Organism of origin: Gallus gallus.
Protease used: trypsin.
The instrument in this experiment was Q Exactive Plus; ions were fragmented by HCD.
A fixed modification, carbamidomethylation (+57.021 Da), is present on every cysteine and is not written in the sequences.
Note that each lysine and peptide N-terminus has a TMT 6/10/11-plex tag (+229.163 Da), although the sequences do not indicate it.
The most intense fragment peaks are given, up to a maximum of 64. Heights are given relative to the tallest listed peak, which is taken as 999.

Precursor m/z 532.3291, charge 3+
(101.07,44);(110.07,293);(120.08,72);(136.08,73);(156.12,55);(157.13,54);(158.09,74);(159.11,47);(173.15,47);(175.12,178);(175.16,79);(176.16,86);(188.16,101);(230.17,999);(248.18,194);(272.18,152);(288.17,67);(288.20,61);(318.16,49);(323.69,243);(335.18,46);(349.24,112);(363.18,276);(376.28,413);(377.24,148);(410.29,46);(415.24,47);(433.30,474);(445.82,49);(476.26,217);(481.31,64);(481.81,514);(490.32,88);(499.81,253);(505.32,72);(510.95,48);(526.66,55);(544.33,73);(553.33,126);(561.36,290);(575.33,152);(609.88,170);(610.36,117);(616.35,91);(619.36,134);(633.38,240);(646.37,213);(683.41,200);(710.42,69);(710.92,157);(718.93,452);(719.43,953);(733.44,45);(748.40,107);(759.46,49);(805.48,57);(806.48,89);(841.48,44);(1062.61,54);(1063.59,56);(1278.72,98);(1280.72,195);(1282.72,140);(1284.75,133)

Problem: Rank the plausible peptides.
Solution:
1) FLKDQEK | 0.99

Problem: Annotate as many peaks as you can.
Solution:
- 101.07: Imm-Q
- 120.08: Imm-F
- 230.17: cleaved tag
- 349.24: a1
- 376.28: y1
- 377.24: b1
- 481.81: b4(2+)
- 490.32: b2
- 505.32: y2
- 526.66: p-NH3(3+)
- 544.33: y5-H2O(2+)
- 553.33: y5(2+)
- 609.88: y6(2+)
- 610.36: b6(2+)
- 616.35: y3-NH3
- 633.38: y3
- 748.40: y4

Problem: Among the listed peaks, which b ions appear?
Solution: b1, b2, b4 and b6.

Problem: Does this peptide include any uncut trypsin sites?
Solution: 1 in total, after K3.